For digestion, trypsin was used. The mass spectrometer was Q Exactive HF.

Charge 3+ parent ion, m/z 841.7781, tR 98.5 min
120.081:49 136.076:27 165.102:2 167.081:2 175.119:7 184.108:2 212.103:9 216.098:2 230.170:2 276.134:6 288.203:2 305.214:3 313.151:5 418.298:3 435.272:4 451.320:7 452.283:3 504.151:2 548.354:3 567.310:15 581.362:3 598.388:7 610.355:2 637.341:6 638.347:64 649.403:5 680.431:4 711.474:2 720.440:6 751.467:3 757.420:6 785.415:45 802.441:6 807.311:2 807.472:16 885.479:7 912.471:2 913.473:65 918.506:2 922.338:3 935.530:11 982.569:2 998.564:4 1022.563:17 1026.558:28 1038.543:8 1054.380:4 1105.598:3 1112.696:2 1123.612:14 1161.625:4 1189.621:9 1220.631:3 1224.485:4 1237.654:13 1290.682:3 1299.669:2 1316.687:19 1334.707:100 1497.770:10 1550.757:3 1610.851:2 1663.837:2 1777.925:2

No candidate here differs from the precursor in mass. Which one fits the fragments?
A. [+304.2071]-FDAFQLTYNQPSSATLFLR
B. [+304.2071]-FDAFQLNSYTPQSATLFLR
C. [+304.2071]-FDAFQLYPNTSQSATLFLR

C fits best. The counts of b and y ions that match are 16 for A, 16 for B and 21 for C.

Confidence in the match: 99%
Marked peaks: {"Imm-F": 120.081, "Imm-Y": 136.076, "y1": 175.119, "internal-PN-CO": 184.108, "internal-PN": 212.103, "internal-NT": 216.098, "internal-FQ": 276.134, "y2": 288.203, "whole tag": 305.214, "internal-PNT": 313.151, "y3": 435.272, "b1": 452.283, "y4": 548.354, "b2": 567.310, "a3": 610.355, "b3": 638.347, "y5": 649.403, "y6": 720.440, "a4": 757.420, "b4": 785.415, "y7": 807.472, "a5": 885.479, "b5": 913.473, "y8-NH3": 918.506, "y8": 935.530, "a6": 998.564, "y9": 1022.563, "b6": 1026.558, "y10-H2O": 1105.598, "y10": 1123.612, "a7": 1161.625, "b7": 1189.621, "y11-NH3": 1220.631, "y11": 1237.654, "y12-H2O": 1316.687, "y12": 1334.707, "y13": 1497.770, "y14": 1610.851}